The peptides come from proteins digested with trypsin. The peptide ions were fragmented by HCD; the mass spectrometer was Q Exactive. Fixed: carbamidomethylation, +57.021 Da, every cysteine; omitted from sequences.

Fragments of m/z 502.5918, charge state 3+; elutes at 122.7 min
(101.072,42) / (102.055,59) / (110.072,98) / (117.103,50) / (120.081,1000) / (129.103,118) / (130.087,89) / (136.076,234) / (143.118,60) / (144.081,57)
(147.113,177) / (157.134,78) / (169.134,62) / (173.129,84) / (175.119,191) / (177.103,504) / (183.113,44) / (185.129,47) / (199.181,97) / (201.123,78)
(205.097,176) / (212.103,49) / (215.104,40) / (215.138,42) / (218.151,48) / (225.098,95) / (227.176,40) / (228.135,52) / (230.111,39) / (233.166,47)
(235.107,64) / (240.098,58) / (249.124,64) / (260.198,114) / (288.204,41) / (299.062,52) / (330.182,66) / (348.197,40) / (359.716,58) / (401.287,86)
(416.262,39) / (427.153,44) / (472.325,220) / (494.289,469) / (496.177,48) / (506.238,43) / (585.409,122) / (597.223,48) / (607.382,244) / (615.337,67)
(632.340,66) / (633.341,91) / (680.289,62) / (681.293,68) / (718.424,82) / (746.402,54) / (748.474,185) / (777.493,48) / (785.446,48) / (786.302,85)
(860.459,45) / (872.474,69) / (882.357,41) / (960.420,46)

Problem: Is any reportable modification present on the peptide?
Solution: No modifications to list.

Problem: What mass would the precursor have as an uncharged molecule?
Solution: (m/z − 1.00728) × 3 = 1504.754 Da.

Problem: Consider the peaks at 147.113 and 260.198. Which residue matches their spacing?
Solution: The residue mass of leucine or isoleucine (L/I) is 113.084, which matches the gap of 113.085.

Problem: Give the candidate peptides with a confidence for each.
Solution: SHDSSTNGLISFIK (confidence 99%)

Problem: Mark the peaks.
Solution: {"147.113": "y1", "260.198": "y2", "607.382": "y5", "777.493": "y7", "225.098": "b2", "427.153": "b4", "786.302": "b8", "129.103": "y1-H2O", "130.087": "y1-NH3", "632.340": "y12-H2O^2+", "496.177": "b5-H2O", "597.223": "b6-H2O", "882.357": "b9-NH3", "110.072": "immonium H", "120.081": "immonium F"}

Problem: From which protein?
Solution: Glucose-6-phosphate isomerase (Gpi, P06745, Mus musculus), residues 537 to 550 (not unique: other genes encoding it, 2).

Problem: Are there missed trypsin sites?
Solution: Zero.

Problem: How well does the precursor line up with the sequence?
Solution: The calculated m/z is 502.5913, so the error is +0.9 ppm.

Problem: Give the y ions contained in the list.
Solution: y1, y2, y5 and y7.